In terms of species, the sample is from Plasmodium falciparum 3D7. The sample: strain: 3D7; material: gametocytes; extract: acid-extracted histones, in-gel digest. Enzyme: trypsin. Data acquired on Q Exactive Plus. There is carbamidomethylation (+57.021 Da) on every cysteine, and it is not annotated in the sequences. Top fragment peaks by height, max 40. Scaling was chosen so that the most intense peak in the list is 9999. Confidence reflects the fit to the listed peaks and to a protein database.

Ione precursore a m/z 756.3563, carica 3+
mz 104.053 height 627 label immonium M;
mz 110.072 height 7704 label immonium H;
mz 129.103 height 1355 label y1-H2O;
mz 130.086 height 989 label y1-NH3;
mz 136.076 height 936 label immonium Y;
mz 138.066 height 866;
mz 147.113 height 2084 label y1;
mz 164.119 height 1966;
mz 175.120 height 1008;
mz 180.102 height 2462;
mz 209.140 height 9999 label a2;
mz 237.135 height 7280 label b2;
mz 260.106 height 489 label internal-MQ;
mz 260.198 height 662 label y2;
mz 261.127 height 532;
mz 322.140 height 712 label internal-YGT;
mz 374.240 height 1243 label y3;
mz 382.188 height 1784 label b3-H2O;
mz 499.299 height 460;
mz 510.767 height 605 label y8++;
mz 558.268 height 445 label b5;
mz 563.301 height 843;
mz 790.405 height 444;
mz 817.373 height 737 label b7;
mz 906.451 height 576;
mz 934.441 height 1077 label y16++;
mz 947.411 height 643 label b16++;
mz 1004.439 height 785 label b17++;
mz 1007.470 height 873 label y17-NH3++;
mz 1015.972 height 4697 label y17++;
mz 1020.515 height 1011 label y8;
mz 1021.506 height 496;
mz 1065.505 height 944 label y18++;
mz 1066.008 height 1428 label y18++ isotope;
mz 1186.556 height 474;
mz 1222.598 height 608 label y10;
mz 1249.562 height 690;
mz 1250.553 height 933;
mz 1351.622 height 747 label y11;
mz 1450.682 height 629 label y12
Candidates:
1. HVYGTMQVESDNRNFDNIK (prob. 0.99)
Molecular formula: C96H147N29O33S
Calculated monoisotopic mass: 2266.0437 Da
Precursor mass error: +1.5 ppm
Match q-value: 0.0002
Taxon: Plasmodium falciparum
Measured neutral mass: 2266.047 Da